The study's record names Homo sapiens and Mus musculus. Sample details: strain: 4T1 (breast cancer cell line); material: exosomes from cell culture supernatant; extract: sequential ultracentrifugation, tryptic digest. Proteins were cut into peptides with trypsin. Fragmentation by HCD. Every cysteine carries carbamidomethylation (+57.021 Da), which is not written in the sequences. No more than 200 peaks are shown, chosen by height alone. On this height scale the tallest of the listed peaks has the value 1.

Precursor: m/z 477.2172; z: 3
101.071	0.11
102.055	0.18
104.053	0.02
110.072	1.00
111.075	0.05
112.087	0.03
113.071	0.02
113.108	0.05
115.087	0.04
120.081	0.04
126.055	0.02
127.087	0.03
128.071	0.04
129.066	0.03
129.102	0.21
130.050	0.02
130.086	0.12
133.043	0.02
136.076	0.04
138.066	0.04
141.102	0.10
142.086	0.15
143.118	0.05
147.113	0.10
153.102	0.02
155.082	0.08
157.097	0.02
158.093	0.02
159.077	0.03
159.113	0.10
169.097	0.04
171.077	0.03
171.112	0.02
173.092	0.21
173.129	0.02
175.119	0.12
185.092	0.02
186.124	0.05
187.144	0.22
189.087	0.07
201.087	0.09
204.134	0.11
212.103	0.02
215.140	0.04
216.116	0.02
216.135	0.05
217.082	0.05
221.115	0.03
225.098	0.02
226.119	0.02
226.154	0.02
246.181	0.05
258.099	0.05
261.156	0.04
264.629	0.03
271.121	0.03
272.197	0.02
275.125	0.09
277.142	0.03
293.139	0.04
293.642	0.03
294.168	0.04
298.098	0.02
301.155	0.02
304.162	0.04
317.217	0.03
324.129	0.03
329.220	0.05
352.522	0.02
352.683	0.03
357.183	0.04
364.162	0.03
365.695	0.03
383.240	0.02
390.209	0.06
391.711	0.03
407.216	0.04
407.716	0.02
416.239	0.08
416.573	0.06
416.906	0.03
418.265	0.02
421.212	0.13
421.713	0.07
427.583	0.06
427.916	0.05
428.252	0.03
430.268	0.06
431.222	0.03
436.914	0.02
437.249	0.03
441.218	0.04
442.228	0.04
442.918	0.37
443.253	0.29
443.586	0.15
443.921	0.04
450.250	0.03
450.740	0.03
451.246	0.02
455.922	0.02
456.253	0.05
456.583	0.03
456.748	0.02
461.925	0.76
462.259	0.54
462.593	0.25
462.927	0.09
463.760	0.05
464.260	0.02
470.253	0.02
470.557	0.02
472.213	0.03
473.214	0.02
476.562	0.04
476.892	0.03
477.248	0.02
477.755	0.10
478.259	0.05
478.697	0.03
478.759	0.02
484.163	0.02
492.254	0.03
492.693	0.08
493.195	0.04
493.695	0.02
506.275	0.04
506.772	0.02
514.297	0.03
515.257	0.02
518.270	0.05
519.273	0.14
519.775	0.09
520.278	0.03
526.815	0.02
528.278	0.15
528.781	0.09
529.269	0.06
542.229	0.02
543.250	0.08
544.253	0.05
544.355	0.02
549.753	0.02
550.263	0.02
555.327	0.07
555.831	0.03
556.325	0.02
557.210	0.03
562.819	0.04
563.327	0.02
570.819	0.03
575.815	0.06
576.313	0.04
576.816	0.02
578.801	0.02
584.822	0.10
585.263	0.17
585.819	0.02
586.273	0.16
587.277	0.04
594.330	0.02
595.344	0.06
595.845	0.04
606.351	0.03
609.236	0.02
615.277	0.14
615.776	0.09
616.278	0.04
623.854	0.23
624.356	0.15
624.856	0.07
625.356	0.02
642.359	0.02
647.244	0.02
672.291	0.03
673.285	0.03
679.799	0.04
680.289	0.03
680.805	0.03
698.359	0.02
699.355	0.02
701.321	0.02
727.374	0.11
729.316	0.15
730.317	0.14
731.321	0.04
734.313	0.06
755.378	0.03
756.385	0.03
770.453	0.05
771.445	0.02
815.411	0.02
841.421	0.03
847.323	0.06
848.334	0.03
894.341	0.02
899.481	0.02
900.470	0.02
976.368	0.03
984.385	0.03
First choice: AEMDREDAEHVK [0.98]
PTMs: none | Molecular formula: C57H92N18O23S | Monoisotopic mass: 1428.6303 Da | Error: -0.4 ppm | Explained intensity: 19% | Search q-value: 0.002 | Protein match: Cadherin-1 (Cdh1, P09803) | Residues: 548-559 | Neutral mass: 1428.630 Da | Stretches of unproven order: M3-D4, R5-D7, A8-E9
Explained peaks: y1+ at 147.113, y2+ at 246.181, y3+ at 383.240, y8++ at 492.254, y10++ at 615.277, y11++ at 679.799, b2+ at 201.087, b7+ at 847.323, y1-H2O+ at 129.102, y1-NH3+ at 130.086, a2+ at 173.092, imm E at 102.055, imm M at 104.053, imm H at 110.072, imm R-NH3 at 112.087, imm H isotope at 111.075, y10++ isotope at 615.776, y10++ 2nd isotope at 616.278, b7+ isotope at 848.334
Further peaks fit a co-eluting peptide: DREAAEGLGSHER, charge 3, m/z 476.23; its peaks: y1+ at 175.119, y2+ at 304.162, y3+ at 441.218, b4+ at 472.213, b5+ at 543.250, b6+ at 672.291, y6+ at 698.359, b7+ at 729.316, y7+ at 755.378